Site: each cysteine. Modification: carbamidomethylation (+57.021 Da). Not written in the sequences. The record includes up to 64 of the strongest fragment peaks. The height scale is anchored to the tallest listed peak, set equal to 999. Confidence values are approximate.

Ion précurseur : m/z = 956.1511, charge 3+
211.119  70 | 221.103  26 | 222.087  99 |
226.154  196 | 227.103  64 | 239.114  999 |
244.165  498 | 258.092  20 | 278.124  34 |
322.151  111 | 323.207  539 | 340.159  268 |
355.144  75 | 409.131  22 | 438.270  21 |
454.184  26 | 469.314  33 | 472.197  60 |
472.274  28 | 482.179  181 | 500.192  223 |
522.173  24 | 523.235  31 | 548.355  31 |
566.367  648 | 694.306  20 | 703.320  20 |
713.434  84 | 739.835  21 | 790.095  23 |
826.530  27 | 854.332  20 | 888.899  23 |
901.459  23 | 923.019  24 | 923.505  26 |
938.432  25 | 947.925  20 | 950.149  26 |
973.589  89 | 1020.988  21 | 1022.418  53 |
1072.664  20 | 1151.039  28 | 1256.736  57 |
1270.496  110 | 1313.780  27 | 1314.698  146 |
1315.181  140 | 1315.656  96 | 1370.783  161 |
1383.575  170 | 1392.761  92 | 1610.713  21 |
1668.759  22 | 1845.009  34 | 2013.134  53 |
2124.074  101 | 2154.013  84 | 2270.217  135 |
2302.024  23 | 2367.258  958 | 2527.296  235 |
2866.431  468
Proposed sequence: THTCPPCPAPELLGGPSVFLFPPKPK, carrying a sodium ion in place of a proton (+21.982 Da) at an undetermined site
Estimated probability: 90%
Precursor neutral mass: 2865.431 Da
Fragment assignments:
211.119 → a2
221.103 → b2-H2O
226.154 → y2-H2O
239.114 → b2
244.165 → y2
258.092 → int CP
322.151 → b3-H2O
323.207 → int PPK
340.159 → b3
355.144 → int CPP
469.314 → y4
472.197 → a4
482.179 → b4-H2O
500.192 → b4
523.235 → int PPCPA
566.367 → y5
694.306 → b6
713.434 → y6
739.835 → b13-H2O(2+)
826.530 → y7
854.332 → b7
888.899 → b17-H2O(2+)
923.019 → y17(2+)
938.432 → b18-H2O(2+)
950.149 → parent-H2O(3+)
973.589 → y8
1022.418 → b9
1072.664 → y9
1151.039 → b21(2+)
1256.736 → y11
1270.496 → b11
1313.780 → y12
1370.783 → y13
1383.575 → b12
1610.713 → b15
1845.009 → y17
2013.134 → y19
2154.013 → b20
2270.217 → y21
2367.258 → y22
2527.296 → y23
2866.431 → parent

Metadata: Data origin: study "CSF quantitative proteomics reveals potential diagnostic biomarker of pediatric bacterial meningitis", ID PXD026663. The sample comes from Homo sapiens. Experimental condition: material: cerebrospinal fluid. The proteins underwent trypsin digestion. Mass spectrometer used: Q Exactive. Multiply charged fragments may be listed at their singly charged m/z, since the data were charge-deconvoluted.